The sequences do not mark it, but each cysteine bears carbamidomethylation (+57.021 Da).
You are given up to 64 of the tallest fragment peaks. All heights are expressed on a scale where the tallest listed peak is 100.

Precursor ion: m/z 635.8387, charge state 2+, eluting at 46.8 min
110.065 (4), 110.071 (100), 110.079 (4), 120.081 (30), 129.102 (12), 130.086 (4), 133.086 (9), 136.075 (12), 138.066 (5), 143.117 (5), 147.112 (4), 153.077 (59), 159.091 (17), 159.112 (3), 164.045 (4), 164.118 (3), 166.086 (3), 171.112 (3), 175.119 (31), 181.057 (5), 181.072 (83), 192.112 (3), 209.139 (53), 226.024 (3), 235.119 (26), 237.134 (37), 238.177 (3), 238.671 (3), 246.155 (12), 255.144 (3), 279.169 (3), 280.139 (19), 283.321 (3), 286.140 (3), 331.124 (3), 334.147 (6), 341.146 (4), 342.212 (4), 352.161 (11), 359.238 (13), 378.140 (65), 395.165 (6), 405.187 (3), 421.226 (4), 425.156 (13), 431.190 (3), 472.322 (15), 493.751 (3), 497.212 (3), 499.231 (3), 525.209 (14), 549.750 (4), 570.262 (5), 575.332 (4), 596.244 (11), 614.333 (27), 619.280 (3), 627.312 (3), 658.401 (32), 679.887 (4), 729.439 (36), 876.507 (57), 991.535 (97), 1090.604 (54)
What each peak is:
- y1 +R, 175.12
- y2 +A, 246.16
- y3 +L, 359.24
- y4 +I, 472.32
- y5 +W, 658.40
- y6 +A, 729.44
- y7 +F, 876.51
- y8 +D, 991.54
- y9 +V, 1090.60
- b1 +[Carbamyl]-H, 181.07
- b2 +V, 280.14
- b3 +D, 395.17
- y3-NH3, 342.21
- a1, 153.08
- imm(H), 110.07
- imm(F), 120.08
- imm(W), 159.09
Assignment: [Carbamyl]-HVDFAWILAR (prob. 0.99)
Monoisotopic mass: 1269.6618 Da; Error: +0.8 ppm; Share of listed intensity explained: 62%; Bond coverage: 9 of 9; Observed mass: 1269.663 Da; Residues the ladder does not order: none

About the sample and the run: Sample origin: Homo sapiens. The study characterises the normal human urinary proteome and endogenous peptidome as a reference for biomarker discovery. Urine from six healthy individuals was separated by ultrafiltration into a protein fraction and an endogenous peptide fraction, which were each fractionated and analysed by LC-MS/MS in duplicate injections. Conditions of this sample: material: urine; clinical group: healthy; extract: protein fraction (ultrafiltration retentate, digested); fraction: fraction 6; method: LC-MS/MS, Q Exactive. Note that fragmentation was by HCD.